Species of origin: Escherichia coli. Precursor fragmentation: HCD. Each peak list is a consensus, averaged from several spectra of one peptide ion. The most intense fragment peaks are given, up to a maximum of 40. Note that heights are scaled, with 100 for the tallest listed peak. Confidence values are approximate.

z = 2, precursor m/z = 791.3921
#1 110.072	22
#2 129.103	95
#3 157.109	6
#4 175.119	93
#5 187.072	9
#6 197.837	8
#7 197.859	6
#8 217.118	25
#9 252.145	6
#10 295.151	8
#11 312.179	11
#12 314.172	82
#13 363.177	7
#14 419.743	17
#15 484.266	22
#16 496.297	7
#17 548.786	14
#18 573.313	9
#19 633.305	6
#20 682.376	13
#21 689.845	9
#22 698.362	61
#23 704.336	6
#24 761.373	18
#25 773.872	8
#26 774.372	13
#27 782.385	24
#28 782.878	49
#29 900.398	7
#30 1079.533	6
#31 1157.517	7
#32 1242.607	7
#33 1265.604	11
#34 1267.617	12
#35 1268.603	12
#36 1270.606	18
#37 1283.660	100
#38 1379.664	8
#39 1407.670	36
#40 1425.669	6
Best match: GEIGEEERWAIHR [99%]
Modifications: none
Theoretical neutral mass: 1580.7696 Da
Explained intensity: 54%
Bonds covered: 9 of 12
From protein: ATP synthase subunit beta (atpD, P0ABB4)
Residues the ladder does not order: G1-E2, I3-E5
Explained peaks:
- 110.072: imm(H)
- 157.109: y1-H2O
- 175.119: y1
- 187.072: b2
- 295.151: y2-NH3
- 312.179: y2
- 419.743: y6^2+
- 484.266: y7^2+
- 496.297: y4
- 548.786: y8^2+
- 633.305: y10-NH3^2+
- 682.376: y5
- 689.845: y11-NH3^2+
- 698.362: y11^2+
- 704.336: b12^2+
- 782.385: parent-H2O^2+
- 782.878: parent-NH3^2+
- 900.398: b8
- 1079.533: y8-NH3
- 1157.517: b10
- 1242.607: a11
- 1265.604: y10-NH3
- 1270.606: b11
- 1379.664: a12
- 1407.670: b12